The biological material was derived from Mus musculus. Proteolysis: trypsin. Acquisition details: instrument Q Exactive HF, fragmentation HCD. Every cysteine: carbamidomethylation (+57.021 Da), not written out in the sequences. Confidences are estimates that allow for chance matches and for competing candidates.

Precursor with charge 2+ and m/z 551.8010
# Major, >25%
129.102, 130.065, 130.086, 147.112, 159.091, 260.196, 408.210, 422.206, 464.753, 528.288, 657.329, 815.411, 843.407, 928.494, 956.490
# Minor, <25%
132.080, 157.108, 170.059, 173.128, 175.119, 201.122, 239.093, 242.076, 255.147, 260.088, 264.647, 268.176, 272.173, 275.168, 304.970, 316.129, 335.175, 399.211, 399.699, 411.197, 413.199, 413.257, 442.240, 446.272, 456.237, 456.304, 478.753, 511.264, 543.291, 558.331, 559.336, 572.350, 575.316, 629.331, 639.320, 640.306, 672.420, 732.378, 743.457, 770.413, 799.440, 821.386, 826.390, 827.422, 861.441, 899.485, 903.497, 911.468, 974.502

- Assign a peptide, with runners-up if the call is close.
  RKQDEWIK 0.99

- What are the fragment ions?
  147.11 -> y(1), 260.20 -> y(2), 446.27 -> y(3), 575.32 -> y(4), 413.26 -> b(3), 528.29 -> b(4), 264.65 -> b(4)^2+, 657.33 -> b(5), 843.41 -> b(6), 422.21 -> b(6)^2+, 956.49 -> b(7), 478.75 -> b(7)^2+, 129.10 -> y(1)-H2O, 130.09 -> y(1)-NH3, 928.49 -> y(7)-H2O, 268.18 -> b(2)-NH3, 511.26 -> b(4)-NH3, 639.32 -> b(5)-H2O, 640.31 -> b(5)-NH3, 413.20 -> b(6)-H2O^2+, 629.33 -> a(5), 815.41 -> a(6), 543.29 -> parent-NH3^2+, 316.13 -> int(EW), 159.09 -> imm W

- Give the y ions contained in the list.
  y1, y2, y3 and y4.